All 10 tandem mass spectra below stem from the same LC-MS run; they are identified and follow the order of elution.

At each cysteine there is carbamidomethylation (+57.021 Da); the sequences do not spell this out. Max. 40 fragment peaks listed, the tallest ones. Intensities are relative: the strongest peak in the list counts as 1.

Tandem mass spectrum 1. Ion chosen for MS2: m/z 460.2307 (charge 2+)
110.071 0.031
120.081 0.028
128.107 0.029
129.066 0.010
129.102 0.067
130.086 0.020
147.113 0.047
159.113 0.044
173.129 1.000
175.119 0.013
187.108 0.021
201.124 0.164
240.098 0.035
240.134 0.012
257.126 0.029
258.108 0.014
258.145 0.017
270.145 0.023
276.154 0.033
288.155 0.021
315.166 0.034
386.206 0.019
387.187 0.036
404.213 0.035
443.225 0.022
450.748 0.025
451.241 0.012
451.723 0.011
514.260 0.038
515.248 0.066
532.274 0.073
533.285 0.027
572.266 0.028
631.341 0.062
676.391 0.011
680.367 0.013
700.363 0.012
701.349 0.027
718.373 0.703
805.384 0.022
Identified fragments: y1 +K = 147.113 | y2 +E = 276.154 | y4 +KE = 533.285 | y5 +F = 680.367 | b2 +[-17.0265]-QQ = 240.098 | y1-H2O = 129.102 | y1-NH3 = 130.086 | y2-H2O = 258.145 | y3-H2O = 387.187 | precursor-NH3++ = 451.723 | immonium F = 120.081
Top candidate: [-17.0265]-QQFKEEK (confidence 85%)
Precursor mass error: +2.3 ppm

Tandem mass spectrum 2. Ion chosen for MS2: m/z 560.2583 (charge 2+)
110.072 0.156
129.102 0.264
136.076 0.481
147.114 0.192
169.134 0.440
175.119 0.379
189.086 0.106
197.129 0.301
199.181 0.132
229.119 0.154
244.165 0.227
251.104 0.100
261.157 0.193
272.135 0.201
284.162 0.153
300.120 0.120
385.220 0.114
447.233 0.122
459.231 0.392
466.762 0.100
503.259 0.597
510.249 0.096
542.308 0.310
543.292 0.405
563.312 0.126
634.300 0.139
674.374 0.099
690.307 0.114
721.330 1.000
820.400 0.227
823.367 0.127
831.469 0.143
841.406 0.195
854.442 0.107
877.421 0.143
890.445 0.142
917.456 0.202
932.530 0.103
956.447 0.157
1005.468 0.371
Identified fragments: y1 +R = 175.119 | y5 = 503.259 | y6 +M = 634.300 | y7 +S = 721.330 | y8 +V = 820.400 | y9 +P = 917.456 | y9++ = 459.231 | b3 +SDP = 300.120 | internal PVS = 284.162
Top candidate: SDPVSMPGSSR (confidence 99%)
Precursor mass error: -0.5 ppm

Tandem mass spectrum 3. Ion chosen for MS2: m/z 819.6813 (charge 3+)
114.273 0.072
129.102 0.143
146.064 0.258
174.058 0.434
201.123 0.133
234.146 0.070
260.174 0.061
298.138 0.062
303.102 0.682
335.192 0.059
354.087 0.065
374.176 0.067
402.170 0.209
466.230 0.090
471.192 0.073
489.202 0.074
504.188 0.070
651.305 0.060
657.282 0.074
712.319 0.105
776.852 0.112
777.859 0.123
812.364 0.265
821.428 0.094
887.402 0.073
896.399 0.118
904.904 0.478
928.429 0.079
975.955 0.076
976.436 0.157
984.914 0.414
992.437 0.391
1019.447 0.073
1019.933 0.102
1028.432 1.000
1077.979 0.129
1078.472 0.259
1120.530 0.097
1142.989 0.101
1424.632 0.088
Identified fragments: y2 +SK = 234.146 | y3 +T = 335.192 | y4 +M = 466.230 | y9 = 992.437 | y10 +K = 1120.530 | y13++ +SSE = 712.319 | y14++ +E = 776.852 | y15++ +A = 812.364 | y17++ +GQ = 904.904 | y18++ +C = 984.914 | y19++ +S = 1028.432 | y20++ +V = 1077.979 | b1 +[+42.0106]-M = 174.058 | b2 +E = 303.102 | b3 +V = 402.170 | b4 +S = 489.202 | y1-H2O = 129.102 | y17-NH3++ = 896.399 | y19-NH3++ = 1019.933 | b4-H2O = 471.192 | a1 = 146.064 | a3 = 374.176 | y20++ iso1 = 1078.472
Top candidate: [+42.0106]-MEVSCGQAESSEKPNAEDMTSK (confidence 99%)
Precursor mass error: +3.2 ppm

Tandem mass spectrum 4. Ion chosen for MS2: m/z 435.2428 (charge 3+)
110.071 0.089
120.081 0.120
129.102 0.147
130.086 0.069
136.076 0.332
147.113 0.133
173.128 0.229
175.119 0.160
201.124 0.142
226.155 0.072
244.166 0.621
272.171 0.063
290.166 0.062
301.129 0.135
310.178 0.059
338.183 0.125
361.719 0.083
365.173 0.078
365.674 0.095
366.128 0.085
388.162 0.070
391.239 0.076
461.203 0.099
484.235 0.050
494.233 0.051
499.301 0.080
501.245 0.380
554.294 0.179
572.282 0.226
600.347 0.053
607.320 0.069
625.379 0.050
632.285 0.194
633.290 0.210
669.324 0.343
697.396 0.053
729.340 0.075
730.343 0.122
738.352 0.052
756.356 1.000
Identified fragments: y1 +R = 175.119 | y2 +P = 272.171 | y4 +NL = 499.301 | y5 +T = 600.347 | y6 +P = 697.396 | b5 = 494.233 | b6 +L = 607.320 | immonium H = 110.071
Top candidate: LEGHGLPTNLPR (confidence 90%)
Precursor mass error: +1.6 ppm
Probably mixed in: YHSLAPMYYR/3 at m/z 434.21, with b2 = 301.129 | y2 = 338.183 | b3 = 388.162 | b4 = 501.245 | b5 = 572.282 | y4 = 632.285 | y5 = 729.340

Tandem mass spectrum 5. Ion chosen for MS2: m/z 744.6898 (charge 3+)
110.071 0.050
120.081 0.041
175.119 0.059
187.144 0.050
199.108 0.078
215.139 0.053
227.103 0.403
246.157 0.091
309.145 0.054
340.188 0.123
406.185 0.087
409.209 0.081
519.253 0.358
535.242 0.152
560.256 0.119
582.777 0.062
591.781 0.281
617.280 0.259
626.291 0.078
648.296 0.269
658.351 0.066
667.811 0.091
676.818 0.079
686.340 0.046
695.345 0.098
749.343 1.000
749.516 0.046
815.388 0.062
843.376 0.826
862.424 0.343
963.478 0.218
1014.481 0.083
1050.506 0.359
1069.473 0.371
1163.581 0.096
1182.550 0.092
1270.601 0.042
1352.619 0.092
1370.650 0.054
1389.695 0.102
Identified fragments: y1 +R = 175.119 | y2 +A = 246.157 | y5 +GSE = 519.253 | y6 +E = 648.296 | y7 +T = 749.343 | y8 +I = 862.424 | y9 +T = 963.478 | y10 +S = 1050.506 | y11 +L = 1163.581 | y13 +PE = 1389.695 | y13++ = 695.345 | b5 = 406.185 | b7 +PG = 560.256 | b8 +G = 617.280 | b8++ = 309.145 | b10 +PE = 843.376 | b12 +PE = 1069.473 | b12++ = 535.242 | b13 +L = 1182.550 | b13++ = 591.781 | b15 +ST = 1370.650 | y13-H2O++ = 686.340 | b13-H2O++ = 582.777 | b14-H2O++ = 626.291 | b15-H2O = 1352.619 | b15-H2O++ = 676.818 | internal TI-CO = 187.144 | internal PE-CO = 199.108 | internal TI = 215.139 | internal PE = 227.103 | internal PEL = 340.188 | immonium H = 110.071
Top candidate: HGGPGPGGPEPELSTITEGSEAR (confidence 99%)
Precursor mass error: +0.9 ppm

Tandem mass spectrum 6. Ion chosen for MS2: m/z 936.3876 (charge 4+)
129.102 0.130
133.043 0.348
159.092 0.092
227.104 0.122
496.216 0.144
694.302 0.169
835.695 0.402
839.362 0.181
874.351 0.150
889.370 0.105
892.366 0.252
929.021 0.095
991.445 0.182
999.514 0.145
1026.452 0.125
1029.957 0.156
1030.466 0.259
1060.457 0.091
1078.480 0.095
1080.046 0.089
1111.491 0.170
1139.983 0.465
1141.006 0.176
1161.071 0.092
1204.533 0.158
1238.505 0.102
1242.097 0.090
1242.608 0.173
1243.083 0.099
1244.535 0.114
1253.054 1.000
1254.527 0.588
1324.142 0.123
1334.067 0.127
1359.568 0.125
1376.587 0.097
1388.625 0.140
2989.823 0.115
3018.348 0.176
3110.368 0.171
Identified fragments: y7 = 839.362 | y11 = 1254.527 | y17++ = 1029.957 | y18++ +Y = 1111.491 | y19++ +G = 1139.983 | y20++ +E = 1204.533 | y21++ +P = 1253.054 | y21+++ = 835.695 | y23++ +SC = 1376.587 | b7 = 892.366 | b8 +V = 991.445 | b8++ = 496.216 | b9 +S = 1078.480 | b10 +C = 1238.505 | b23++ = 1359.568 | y1-H2O = 129.102 | y21-NH3++ = 1244.535 | b7-H2O = 874.351 | b9-H2O = 1060.457 | internal PE = 227.104 | immonium C(cam) = 133.043 | immonium W = 159.092 | y17++ iso1 = 1030.466
Top candidate: EVKCDMEVSCPEGYTCCRLNTGAWGCCPFAK (confidence 90%)
Precursor mass error: -1.6 ppm

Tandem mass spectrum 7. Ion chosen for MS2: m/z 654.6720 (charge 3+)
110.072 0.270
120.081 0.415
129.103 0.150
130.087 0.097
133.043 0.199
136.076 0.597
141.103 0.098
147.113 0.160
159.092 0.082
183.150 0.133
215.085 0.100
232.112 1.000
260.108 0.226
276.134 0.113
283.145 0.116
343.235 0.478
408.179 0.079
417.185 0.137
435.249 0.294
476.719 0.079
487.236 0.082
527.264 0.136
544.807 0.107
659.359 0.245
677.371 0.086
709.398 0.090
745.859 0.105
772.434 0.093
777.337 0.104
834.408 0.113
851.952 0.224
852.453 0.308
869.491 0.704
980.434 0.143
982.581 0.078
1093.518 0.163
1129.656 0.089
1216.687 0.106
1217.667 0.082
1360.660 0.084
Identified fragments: y1 +K = 147.113 | y3 +PV = 343.235 | y6 +CGV = 659.359 | y7 +L = 772.434 | y8 +P = 869.491 | y8++ = 435.249 | y9 +L = 982.581 | y10 +F = 1129.656 | y11 +S = 1216.687 | y12++ +H = 677.371 | y15++ +TTF = 851.952 | b2 +CV = 260.108 | b7++ = 417.185 | b8 +F = 980.434 | b9 +L = 1093.518 | y1-H2O = 129.103 | y1-NH3 = 130.087 | y8-NH3 = 852.453 | b7-H2O++ = 408.179 | a1 = 133.043 | a2 = 232.112 | internal PLCGV = 527.264 | immonium H = 110.072 | immonium F = 120.081
Top candidate: CVTTFHSFLPLCGVPVK (confidence 99%)
Precursor mass error: +2.0 ppm

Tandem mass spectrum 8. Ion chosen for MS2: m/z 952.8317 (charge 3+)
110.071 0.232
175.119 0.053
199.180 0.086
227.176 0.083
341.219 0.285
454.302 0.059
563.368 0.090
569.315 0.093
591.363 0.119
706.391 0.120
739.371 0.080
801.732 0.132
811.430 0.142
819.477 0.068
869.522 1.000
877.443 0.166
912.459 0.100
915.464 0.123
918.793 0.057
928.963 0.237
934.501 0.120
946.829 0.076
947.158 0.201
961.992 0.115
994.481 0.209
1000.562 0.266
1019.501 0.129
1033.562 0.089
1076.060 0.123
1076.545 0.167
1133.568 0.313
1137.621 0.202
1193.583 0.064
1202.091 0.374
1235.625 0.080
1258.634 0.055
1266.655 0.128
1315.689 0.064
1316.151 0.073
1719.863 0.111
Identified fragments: y1 +R = 175.119 | y8 = 869.522 | y9 +M = 1000.562 | y10 +H = 1137.621 | y10++ = 569.315 | y11 +E = 1266.655 | y14++ +NQL = 811.430 | y16++ +SD = 912.459 | y17++ +V = 961.992 | y18++ +D = 1019.501 | y20++ +DL = 1133.568 | y21++ +H = 1202.091 | y22++ +L = 1258.634 | y23+++ +N = 877.443 | b2 +LL = 227.176 | b3 +N = 341.219 | b4 +L = 454.302 | b5 +H = 591.363 | b6 +D = 706.391 | b7 +L = 819.477 | b8 +D = 934.501 | b9 +V = 1033.562 | b11 +SD = 1235.625 | b13++ +NQ = 739.371 | b15 +LE = 1719.863 | b16++ +H = 928.963 | b17++ +M = 994.481 | y21-NH3++ = 1193.583 | a2 = 199.180 | a5 = 563.368 | precursor-H2O+++ = 946.829 | precursor-NH3+++ = 947.158 | immonium H = 110.071
Top candidate: LLNLHDLDVSDNQLEHMPSVIQGLR (confidence 99%)
Precursor mass error: +4.7 ppm

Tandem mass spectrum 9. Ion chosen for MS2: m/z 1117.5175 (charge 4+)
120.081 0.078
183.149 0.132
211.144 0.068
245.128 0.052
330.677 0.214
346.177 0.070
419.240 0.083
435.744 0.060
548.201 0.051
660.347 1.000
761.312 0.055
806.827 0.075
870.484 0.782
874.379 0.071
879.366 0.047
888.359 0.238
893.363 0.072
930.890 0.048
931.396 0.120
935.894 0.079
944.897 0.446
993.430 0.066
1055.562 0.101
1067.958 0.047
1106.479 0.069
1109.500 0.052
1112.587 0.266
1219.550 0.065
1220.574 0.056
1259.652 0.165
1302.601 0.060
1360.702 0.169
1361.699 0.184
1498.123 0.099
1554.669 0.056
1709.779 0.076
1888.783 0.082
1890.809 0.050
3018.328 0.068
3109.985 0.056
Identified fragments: y3 +PFR = 419.240 | y6 +PGS = 660.347 | y6++ = 330.677 | y8 +PI = 870.484 | y8++ = 435.744 | y10 +GQ = 1055.562 | y11 +G = 1112.587 | y12 +F = 1259.652 | y13 +T = 1360.702 | b14++ = 806.827 | b15++ +Y = 888.359 | b16 +I = 1888.783 | b16++ = 944.897 | b17++ +P = 993.430 | y4-NH3++ = 245.128 | b16-H2O++ = 935.894 | internal IP-CO = 183.149 | internal IP = 211.144 | internal PFT = 346.177 | internal PGDYD = 548.201 | immonium F = 120.081 | y13 iso1 = 1361.699
Top candidate: MSCKDNKDGSCTVEYIPFTPGDYDVNITFGGQPIPGSPFR (confidence 90%)
Precursor mass error: +2.6 ppm

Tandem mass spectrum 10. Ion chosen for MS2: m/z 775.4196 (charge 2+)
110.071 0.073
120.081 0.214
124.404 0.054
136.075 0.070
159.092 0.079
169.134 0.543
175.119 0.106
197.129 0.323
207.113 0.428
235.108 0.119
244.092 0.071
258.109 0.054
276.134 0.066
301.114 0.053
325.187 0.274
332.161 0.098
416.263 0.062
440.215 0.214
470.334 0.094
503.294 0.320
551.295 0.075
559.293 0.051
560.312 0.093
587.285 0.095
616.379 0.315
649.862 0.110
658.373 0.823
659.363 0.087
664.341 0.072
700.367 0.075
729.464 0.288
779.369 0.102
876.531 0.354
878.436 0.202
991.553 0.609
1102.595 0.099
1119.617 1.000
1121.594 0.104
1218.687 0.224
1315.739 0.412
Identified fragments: y1 +R = 175.119 | y3 +QL = 416.263 | y4 +S = 503.294 | y5 +L = 616.379 | y6 +L = 729.464 | y7 +F = 876.531 | y8 +D = 991.553 | y9 +Q = 1119.617 | y9++ = 560.312 | y10 +V = 1218.687 | y11 +P = 1315.739 | y11++ = 658.373 | b2 +SF = 235.108 | b3 +P = 332.161 | b5 +VQ = 559.293 | y9-NH3 = 1102.595 | y11-NH3++ = 649.862 | a2 = 207.113 | internal PV-CO = 169.134 | internal PV = 197.129 | internal QD = 244.092 | internal PVQ = 325.187 | internal PVQD = 440.215 | internal PVQDF = 587.285 | internal PVQDFL = 700.367 | immonium F = 120.081
Top candidate: SFPVQDFLLSQLR (confidence 90%)
Precursor mass error: -3.5 ppm

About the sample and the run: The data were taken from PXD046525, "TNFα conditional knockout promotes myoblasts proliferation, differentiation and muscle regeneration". Taxon: Mus musculus. The sample was digested using trypsin. Measured on Orbitrap Exploris 480 (HCD).